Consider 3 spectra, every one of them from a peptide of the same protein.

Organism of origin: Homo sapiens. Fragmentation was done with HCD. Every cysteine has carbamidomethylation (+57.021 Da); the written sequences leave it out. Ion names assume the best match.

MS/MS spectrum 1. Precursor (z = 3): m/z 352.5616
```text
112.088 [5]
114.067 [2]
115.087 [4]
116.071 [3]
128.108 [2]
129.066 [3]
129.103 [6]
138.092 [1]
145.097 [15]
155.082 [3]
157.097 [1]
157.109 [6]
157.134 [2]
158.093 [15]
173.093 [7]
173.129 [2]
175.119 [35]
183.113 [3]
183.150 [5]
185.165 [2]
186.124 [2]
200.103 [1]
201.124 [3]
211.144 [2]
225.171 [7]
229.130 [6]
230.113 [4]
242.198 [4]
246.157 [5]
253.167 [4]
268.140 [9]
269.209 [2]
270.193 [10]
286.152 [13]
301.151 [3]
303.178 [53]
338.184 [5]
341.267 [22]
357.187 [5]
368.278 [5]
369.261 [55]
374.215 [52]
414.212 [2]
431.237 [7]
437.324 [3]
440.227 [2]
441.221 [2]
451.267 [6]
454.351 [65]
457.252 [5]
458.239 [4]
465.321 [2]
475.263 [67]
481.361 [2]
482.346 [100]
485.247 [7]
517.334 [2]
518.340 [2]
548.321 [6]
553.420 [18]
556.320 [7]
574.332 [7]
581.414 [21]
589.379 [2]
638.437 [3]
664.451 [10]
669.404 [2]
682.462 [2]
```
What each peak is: 175.119 [y1 +R] | 246.157 [y2 +A] | 303.178 [y3 +G] | 374.215 [y4 +A] | 475.263 [y5 +T] | 574.332 [y6 +V] | 270.193 [b2 +RI] | 369.261 [b3 +V] | 482.346 [b4 +I] | 581.414 [b5 +V] | 682.462 [b6 +T] | 157.109 [y1-H2O] | 158.093 [y1-NH3] | 229.130 [y2-NH3] | 286.152 [y3-NH3] | 357.187 [y4-NH3] | 457.252 [y5-H2O] | 458.239 [y5-NH3] | 556.320 [y6-H2O] | 669.404 [y7-H2O] | 253.167 [b2-NH3] | 465.321 [b4-NH3] | 664.451 [b6-H2O] | 242.198 [a2] | 341.267 [a3] | 454.351 [a4] | 553.420 [a5] | 129.066 [internal AG] | 145.097 [internal TA-CO] | 155.082 [internal TA-H2O] | 173.093 [internal TA] | 173.129 [internal VT-CO] | 183.113 [internal VT-H2O] | 200.103 [internal AGA] | 201.124 [internal VT] | 230.113 [internal TAG] | 301.151 [internal TAGA] | 112.088 [Imm-R-NH3]
Putative IDs: {"RIVIVTAGAR": 0.99}

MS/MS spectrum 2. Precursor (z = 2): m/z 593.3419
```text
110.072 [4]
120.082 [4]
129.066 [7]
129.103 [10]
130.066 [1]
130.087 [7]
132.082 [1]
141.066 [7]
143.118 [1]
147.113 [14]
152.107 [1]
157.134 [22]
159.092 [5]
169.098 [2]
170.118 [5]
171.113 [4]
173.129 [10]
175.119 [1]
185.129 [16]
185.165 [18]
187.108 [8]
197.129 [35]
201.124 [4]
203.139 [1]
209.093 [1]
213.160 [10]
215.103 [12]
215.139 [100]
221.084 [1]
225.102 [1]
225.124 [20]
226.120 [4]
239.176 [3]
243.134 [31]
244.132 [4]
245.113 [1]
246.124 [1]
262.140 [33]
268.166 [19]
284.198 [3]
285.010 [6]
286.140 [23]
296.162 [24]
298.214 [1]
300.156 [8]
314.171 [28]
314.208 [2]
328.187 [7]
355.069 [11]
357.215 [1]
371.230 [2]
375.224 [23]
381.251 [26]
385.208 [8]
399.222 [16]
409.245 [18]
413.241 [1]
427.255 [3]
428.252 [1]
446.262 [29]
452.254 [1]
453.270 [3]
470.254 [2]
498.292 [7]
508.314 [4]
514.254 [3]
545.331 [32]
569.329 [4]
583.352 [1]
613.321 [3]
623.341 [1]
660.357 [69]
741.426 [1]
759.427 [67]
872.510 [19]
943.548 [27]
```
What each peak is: 147.113 [y1 +K] | 262.140 [y2 +D] | 375.224 [y3 +L] | 446.262 [y4 +A] | 545.331 [y5 +V] | 660.357 [y6 +D] | 759.427 [y7 +V] | 872.510 [y8 +L] | 943.548 [y9 +A] | 243.134 [b2 +EL] | 314.171 [b3 +A] | 427.255 [b4 +L] | 129.103 [y1-H2O] | 130.087 [y1-NH3] | 244.132 [y2-H2O] | 245.113 [y2-NH3] | 357.215 [y3-H2O] | 428.252 [y4-H2O] | 225.124 [b2-H2O] | 296.162 [b3-H2O] | 409.245 [b4-H2O] | 508.314 [b5-H2O] | 623.341 [b6-H2O] | 215.139 [a2] | 143.118 [internal VA-CO] | 157.134 [internal LA-CO] | 171.113 [internal VA] | 185.129 [internal LA] | 185.165 [internal LV-CO] | 187.108 [internal VD-CO] | 213.160 [internal LV] | 215.103 [internal VD] | 284.198 [internal ALV] | 286.140 [internal DVA] | 298.214 [internal LAL] | 300.156 [internal ALD] | 328.187 [internal LVD] | 385.208 [internal VDVA] | 399.222 [internal ALVD]
Putative IDs: {"ELALVDVALDK": 0.99}

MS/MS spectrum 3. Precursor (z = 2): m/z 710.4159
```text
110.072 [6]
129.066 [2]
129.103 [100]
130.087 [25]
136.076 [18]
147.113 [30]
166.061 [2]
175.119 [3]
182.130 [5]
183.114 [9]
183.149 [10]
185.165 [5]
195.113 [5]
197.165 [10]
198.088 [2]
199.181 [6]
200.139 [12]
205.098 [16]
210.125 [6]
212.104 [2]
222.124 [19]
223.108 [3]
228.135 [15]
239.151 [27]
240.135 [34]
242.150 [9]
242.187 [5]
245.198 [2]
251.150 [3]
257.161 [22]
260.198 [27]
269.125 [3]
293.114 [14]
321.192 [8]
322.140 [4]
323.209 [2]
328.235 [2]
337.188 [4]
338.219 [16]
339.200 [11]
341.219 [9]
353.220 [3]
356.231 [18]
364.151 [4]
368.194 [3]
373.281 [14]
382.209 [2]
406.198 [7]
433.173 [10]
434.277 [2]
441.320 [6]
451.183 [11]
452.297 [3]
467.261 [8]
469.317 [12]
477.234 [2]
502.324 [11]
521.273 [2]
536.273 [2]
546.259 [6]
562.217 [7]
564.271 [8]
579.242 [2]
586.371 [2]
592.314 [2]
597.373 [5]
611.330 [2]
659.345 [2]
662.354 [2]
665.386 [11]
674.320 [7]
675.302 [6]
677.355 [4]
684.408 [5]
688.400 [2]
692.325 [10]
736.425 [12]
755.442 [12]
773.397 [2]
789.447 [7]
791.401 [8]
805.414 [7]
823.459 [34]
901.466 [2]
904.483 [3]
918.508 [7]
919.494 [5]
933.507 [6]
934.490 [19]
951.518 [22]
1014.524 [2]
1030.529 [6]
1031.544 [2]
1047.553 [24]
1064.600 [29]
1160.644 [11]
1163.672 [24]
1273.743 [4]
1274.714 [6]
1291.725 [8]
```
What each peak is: 147.113 [y1 +K] | 260.198 [y2 +I] | 373.281 [y3 +I] | 502.324 [y4 +E] | 665.386 [y5 +Y] | 736.425 [y6 +A] | 823.459 [y7 +S] | 951.518 [y8 +Q] | 1064.600 [y9 +I] | 1163.672 [y10 +V] | 1291.725 [y11 +Q] | 257.161 [b2 +KQ] | 356.231 [b3 +V] | 469.317 [b4 +I] | 597.373 [b5 +Q] | 684.408 [b6 +S] | 755.442 [b7 +A] | 918.508 [b8 +Y] | 1047.553 [b9 +E] | 1160.644 [b10 +I] | 129.103 [y1-H2O] | 130.087 [y1-NH3] | 242.187 [y2-H2O] | 933.507 [y8-H2O] | 934.490 [y8-NH3] | 467.261 [y8-H2O^2+] | 1274.714 [y11-NH3] | 239.151 [b2-H2O] | 240.135 [b2-NH3] | 338.219 [b3-H2O] | 339.200 [b3-NH3] | 1030.529 [b9-NH3] | 328.235 [a3] | 441.320 [a4] | 200.139 [internal QV-CO] | 228.135 [internal QV] | 242.150 [internal IQ] | 293.114 [internal YE] | 322.140 [internal SAY] | 341.219 [internal QVI] | 364.151 [internal AYE] | 406.198 [internal YEI] | 451.183 [internal SAYE] | 477.234 [internal AYEI] | 136.076 [Imm-Y]
Putative IDs: {"KQVIQSAYEIIK": 0.99}

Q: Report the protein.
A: L-lactate dehydrogenase C chain (LDHC, P07864).

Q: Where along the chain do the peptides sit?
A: ELALVDVALDK (47-57), RIVIVTAGAR (90-99), KQVIQSAYEIIK (232-243).

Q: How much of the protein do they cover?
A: Sequence coverage: 33/332 residues, 10%.